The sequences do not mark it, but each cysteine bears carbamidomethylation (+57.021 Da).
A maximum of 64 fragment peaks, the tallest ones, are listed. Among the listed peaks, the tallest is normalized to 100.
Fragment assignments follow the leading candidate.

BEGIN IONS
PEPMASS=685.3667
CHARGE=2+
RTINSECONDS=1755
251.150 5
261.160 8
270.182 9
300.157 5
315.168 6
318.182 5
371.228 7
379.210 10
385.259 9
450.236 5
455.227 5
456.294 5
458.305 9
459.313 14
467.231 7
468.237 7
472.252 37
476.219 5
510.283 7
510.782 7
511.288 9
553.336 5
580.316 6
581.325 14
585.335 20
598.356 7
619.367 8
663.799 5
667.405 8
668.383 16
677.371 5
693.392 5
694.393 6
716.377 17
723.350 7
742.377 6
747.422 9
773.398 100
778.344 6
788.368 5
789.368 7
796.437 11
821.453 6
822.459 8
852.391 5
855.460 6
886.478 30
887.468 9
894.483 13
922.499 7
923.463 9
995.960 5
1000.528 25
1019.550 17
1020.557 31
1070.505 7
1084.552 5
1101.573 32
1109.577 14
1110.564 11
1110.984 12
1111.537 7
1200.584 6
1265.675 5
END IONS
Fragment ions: {"y9": 1109.577, "y7": 894.483, "y6": 747.422, "y3": 385.259, "y5": 619.367, "b2": 261.160, "y4": 456.294}
Hits:
  FLSQFQYAPLR: 0.90
Modifications: none; Chemical formula: C66H96N16O16; Calculated monoisotopic mass: 1368.7190 Da; Share of listed intensity explained: 9%; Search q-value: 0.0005; Protein: [acyl-carrier-protein] S-malonyltransferase (fabD, Q1D5F1); Measured neutral mass: 1368.719 Da; Stretches of unproven order: F1-L2, S3-Q4, P9-R11
Likely interfering peptide: MDKTPGGTPFPTQLLYER/3 at m/z 684.35, with b4 476.219, y5 693.392, b8 788.368, y6 821.453, y7 922.499, y8 1019.550

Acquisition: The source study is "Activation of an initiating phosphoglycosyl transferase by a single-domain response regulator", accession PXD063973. Sample source (organism): Myxococcus xanthus DK 1622. The sample: strain: DK1622 background; material: cells. Digestion: trypsin. Instrument = Orbitrap Exploris 480; fragmentation = HCD.